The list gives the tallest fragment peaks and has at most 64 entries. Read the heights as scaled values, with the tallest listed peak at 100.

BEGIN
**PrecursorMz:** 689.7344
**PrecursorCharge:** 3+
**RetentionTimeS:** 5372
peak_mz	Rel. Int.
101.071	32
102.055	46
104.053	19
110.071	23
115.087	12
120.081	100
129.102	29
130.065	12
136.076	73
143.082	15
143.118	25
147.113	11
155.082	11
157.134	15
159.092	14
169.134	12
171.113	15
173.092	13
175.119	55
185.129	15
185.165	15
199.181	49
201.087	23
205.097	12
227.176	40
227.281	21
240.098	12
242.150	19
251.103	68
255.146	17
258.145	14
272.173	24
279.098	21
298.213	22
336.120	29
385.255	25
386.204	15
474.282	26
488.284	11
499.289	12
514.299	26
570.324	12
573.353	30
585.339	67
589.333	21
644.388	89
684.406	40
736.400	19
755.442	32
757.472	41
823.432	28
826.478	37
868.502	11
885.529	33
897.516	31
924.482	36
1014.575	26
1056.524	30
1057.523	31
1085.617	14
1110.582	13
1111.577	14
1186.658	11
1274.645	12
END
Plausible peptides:
#1 ILALGNVEATAEQIAVWLR, probability 90%
PTMs: none
Elemental formula: C94H155N25O27
Calculated mass: 2066.1524 Da
Error: +14.0 ppm
Explained intensity: 32%
Observed mass: 2066.181 Da
Order not fixed by the main ion series: L4-A9, W17-L18
Peaks accounted for:
* 644.388 = y5
* 175.119 = y1
* 199.181 = a2
* 102.055 = imm(E)
* 757.472 = y6
* 227.176 = b2
* 885.529 = y7
* 101.071 = imm(Q)
* 573.353 = y4
* 1014.575 = y8
* 474.282 = y3
* 298.213 = b3
* 242.150 = internal ALG
* 1085.617 = y9
* 159.092 = imm(W)
* 1186.658 = y10
* 868.502 = y7-NH3

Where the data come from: Digestion was done with trypsin. Fragmentation by HCD.